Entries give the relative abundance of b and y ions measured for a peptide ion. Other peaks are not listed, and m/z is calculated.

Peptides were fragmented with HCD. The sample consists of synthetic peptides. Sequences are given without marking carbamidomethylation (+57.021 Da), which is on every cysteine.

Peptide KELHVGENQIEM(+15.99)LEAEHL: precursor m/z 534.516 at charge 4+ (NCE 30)
132.1019	11	y1
269.1608	24	y2
304.1818	1	b5^2
345.8455	3	b9^3
356.1872	3	y6^2
371.2289	2	b3
383.5401	1	b10^3
397.2138	3	b7^2
398.2034	8	y3
426.5543	3	b11^3
429.7049	7	y7^2
454.2352	22	b8^2
469.2405	34	y4
475.5661	5	b12^3
494.2262	2	y8^2
508.2878	8	b4
518.2645	100	b9^2
574.8066	30	b10^2
598.2831	32	y5
607.3562	4	b5
639.3279	26	b11^2
711.3672	25	y6
712.8456	14	b12^2
769.3876	3	b13^2
793.4203	2	b7
858.4026	13	y7
907.4632	4	b8
987.4452	9	y8
1035.5217	5	b9

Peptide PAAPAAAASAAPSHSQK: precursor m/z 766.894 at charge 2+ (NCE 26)
169.0972	4	b2
240.1343	27	b3
362.2034	3	y3
479.2613	17	b6
550.2984	16	b7
621.3355	14	b8
647.3309	100	y14^2
682.8495	44	y15^2
683.3471	42	y6
693.8417	4	b16^2
708.3675	4	b9
718.3680	5	y16^2
754.3842	21	y7
779.4046	5	b10
825.4213	13	y8
850.4418	21	b11
912.4534	21	y9
983.4905	24	y10
1054.5276	23	y11
1125.5647	5	y12
1196.6018	4	y13
1293.6545	27	y14

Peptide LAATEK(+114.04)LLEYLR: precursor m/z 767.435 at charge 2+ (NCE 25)
175.1190	31	y1
185.1284	23	b2
256.1656	13	b3
288.2030	17	y2
357.2133	13	b4
451.2664	54	y3
486.2558	7	b5
524.8111	7	y7^2
580.3090	66	y4
589.3324	3	y8^2
639.8563	62	y9^2
675.3748	100	y10^2
693.3930	54	y5
710.8934	46	y11^2
728.3937	27	b6
806.4771	57	y6
841.4778	36	b7
954.5618	37	b8
1048.6150	45	y7
1083.6045	32	b9
1177.6576	41	y8
1246.6677	10	b10
1278.7052	24	y9
1349.7423	18	y10
1359.7518	20	b11

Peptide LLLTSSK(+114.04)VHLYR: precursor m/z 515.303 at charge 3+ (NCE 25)
175.1190	2	y1
227.1754	28	b2
338.1823	3	y2
340.2595	4	b3
451.2664	4	y3
508.7854	5	y7^2
552.3015	19	y8^2
588.3253	5	y4
602.8253	47	y9^2
659.3673	100	y10^2
687.3937	3	y5
715.9094	14	y11^2
929.5316	1	y6
1016.5636	1	y7
1103.5956	2	y8

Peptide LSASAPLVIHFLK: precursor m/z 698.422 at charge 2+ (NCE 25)
147.1128	8	y1
201.1234	21	b2
260.1969	5	y2
272.1605	7	b3
359.1925	10	b4
407.2653	9	y3
430.2296	25	b5
483.8104	26	y8^2
519.3289	8	y9^2
527.2824	1	b6
544.3242	14	y4
562.8450	12	y10^2
598.3635	27	y11^2
640.3665	1	b7
641.8795	19	y12^2
657.4083	11	y5
739.4349	1	b8
756.4767	6	y6
869.5607	3	y7
966.6135	100	y8
989.5778	2	b10
1037.6506	12	y9
1124.6826	13	y10
1136.6462	2	b11
1195.7197	9	y11
1249.7303	2	b12
1282.7518	3	y12

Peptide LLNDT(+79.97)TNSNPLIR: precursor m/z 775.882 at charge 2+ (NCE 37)
175.1190	62	y1
227.1754	44	b2
288.2030	21	y2
498.3398	100	y4
612.3828	32	y5
699.4148	52	y6
813.4577	72	y7
914.5054	84	y8
1095.5194	12	y9

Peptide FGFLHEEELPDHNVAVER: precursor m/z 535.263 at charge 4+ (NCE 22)
205.0972	8	b2
412.7223	5	y7^2
474.2671	8	y4
484.5579	5	b12^3
495.2218	3	b8^2
518.7621	24	y9^2
522.5721	5	b13^3
551.7639	5	b9^2
558.6008	8	y14^3
573.3355	5	y5
575.3042	5	y10^2
596.2955	11	y15^3
639.8255	3	y11^2
645.3183	43	y16^3
664.3254	100	y17^3
687.3784	5	y6
704.3468	3	y12^2
768.8681	5	y13^2
989.4363	5	b8

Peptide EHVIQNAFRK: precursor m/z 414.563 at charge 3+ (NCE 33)
147.1128	40	y1
152.1106	3	y2^2
225.6448	4	y3^2
240.1343	7	b4^2
261.1634	12	y4^2
267.1088	86	b2
303.2139	15	y2
366.1772	100	b3
382.2141	5	y6^2
450.2823	75	y3
479.2613	26	b4
488.2903	4	y8^2
521.3195	59	y4
548.2883	7	b9^2
607.3198	13	b5
635.3624	54	y5
763.4210	27	y6
876.5050	5	y7

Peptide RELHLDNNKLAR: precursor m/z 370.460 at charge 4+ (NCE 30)
175.1190	54	y1
180.1237	4	y3^2
244.1712	3	y4^2
246.1561	77	y2
268.6506	35	b4^2
286.1510	28	b2
301.1927	2	y5^2
325.1927	7	b5^2
358.2141	8	y6^2
359.2401	100	y3
360.8685	3	y9^3
374.2001	3	b9^3
382.7061	46	b6^2
399.2350	53	b3
411.8948	2	b10^3
415.7276	11	y7^2
439.7276	24	b7^2
472.2696	10	y8^2
487.3351	12	y4
496.7491	10	b8^2
536.2939	50	b4
540.7991	3	y9^2
560.7965	2	b9^2
601.3780	3	y5
649.3780	6	b5
715.4210	3	y6
764.4050	6	b6
830.4479	6	y7
878.4479	2	b7

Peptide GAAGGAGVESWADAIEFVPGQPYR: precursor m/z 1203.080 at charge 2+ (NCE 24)
175.1190	2	y1
314.1459	1	b5
385.1830	2	b6
435.2350	16	y3
442.2045	2	b7
541.2729	5	b8
620.3151	2	y5
670.3155	4	b9
717.3679	100	y6
757.3475	3	b10
816.4363	12	y7
943.4268	3	b11
963.5047	7	y8
1014.4639	3	b12
1092.5472	15	y9
1103.5319	1	y21^2
1129.4908	3	b13
1200.5280	2	b14
1205.6313	5	y10
1276.6685	4	y11
1313.6121	5	b15
1391.6954	7	y12
1442.6547	2	b16
1462.7325	8	y13
1589.7230	3	b17
1648.8118	3	y14
1688.7915	12	b18
1735.8439	4	y15
1864.8865	4	y16
1970.9243	2	b21

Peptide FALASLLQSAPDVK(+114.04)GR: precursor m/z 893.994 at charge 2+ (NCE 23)
175.1190	2	y1
219.1128	3	b2
232.1404	13	y2
332.1969	8	b3
403.2340	7	b4
472.2514	6	y8^2
474.2783	14	y3
490.2660	7	b5
573.3467	7	y4
603.3501	23	b6
649.3647	1	y11^2
692.8808	7	y12^2
716.4341	25	b7
728.3994	12	y13^2
784.9414	12	y14^2
785.4265	100	y6
844.4927	25	b8
856.4636	49	y7
931.5247	18	b9
943.4955	69	y8
1002.5618	18	b10
1071.5542	58	y9
1184.6382	38	y10
1214.6416	2	b12
1297.7223	9	y11
1313.7100	3	b13
1384.7543	11	y12
1455.7914	1	y13
1555.8479	6	b14
1612.8694	2	b15